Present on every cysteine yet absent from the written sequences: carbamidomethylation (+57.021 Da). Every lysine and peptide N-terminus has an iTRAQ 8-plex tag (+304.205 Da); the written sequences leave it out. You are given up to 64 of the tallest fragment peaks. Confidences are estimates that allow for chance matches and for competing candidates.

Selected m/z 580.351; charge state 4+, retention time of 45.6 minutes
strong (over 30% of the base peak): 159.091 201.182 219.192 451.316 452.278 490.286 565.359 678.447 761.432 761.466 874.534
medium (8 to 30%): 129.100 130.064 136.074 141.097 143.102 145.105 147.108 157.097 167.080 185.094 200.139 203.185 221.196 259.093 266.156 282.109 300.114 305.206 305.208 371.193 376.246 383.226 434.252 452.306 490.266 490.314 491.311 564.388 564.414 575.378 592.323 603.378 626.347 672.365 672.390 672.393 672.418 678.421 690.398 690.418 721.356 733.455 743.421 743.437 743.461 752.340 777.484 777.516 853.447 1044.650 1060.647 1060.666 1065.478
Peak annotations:
376.246 b1
451.316 y1
490.286 b2
575.378 a3
603.378 b3
672.393 b4-H2O
678.447 y3
690.418 b4
733.455 a5
743.437 b5-H2O
761.432 b5
777.516 y4
874.534 b6
1044.650 b8
1060.666 y7
Peptide candidates:
#1 ANLSALLGVDPSVVNIK	98%
PTMs: only the fixed ones
Elemental formula: C90[13C]14H180N26[15N]2O30
Precursor neutral mass: 2317.375 Da
Order not fixed by the main ion series: L7-G8, V9-D10, P11-V13, N15-I16

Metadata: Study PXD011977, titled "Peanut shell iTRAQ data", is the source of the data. The sample was sourced from Arachis hypogaea. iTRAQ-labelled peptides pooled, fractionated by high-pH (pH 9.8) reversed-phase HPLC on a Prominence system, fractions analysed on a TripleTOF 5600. Recorded for this sample: run type: fraction series; material: shell; extract: high-pH reversed-phase peptide fraction; itraq channels: mixed treatment conditions. The proteins were cleaved with trypsin. Mass spectrometer used: TripleTOF 5600.